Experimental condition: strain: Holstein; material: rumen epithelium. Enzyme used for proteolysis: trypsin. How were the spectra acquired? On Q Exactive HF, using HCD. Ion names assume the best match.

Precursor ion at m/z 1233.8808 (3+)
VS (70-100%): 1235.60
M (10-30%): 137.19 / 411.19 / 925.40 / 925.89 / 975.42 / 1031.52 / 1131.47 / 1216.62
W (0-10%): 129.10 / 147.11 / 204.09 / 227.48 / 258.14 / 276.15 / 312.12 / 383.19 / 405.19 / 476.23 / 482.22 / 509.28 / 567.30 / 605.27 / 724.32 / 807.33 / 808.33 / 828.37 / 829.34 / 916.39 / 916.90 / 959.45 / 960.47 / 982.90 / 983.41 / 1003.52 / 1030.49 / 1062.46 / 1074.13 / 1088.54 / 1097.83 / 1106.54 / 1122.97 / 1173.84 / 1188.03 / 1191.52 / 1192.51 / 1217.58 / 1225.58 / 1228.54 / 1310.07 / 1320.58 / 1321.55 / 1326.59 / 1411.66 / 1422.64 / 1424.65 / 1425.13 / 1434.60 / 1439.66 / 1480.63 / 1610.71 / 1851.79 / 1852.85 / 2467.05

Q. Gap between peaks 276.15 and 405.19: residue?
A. Subtraction gives 129.04, which matches the residue mass of glutamate (E) (129.04).

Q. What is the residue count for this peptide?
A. Length: 34 residues.

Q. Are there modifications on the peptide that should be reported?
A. Yes, this peptide has cyclisation to pyroglutamate on the N-terminus.

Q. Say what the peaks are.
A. {"y1-H2O": 129.10, "y1": 147.11, "y2-H2O": 258.14, "y2": 276.15, "b3": 312.12, "y3": 405.19, "b4": 411.19, "y4": 476.23, "b5": 482.22, "y5": 605.27, "b7": 724.32, "y7": 807.33, "y17-H2O++": 916.39, "y17-NH3++": 916.90, "y17++": 925.40, "y9": 975.42, "y10": 1062.46, "y11": 1191.52, "b12": 1326.59, "b26++": 1411.66, "b13-NH3": 1422.64, "y13": 1434.60, "b13": 1439.66}

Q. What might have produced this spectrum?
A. (-17.03)-QAEVANQETKEDLPAENGETKNEESPASDEAEEK
Match confidence: 99%
Next best: n/a

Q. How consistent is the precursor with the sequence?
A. The m/z calculates to 1233.8803, so the error is +0.4 ppm.

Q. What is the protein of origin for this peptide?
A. Non-histone chromosomal protein HMG-14 (HMGN1, P02316), residues 63 to 96.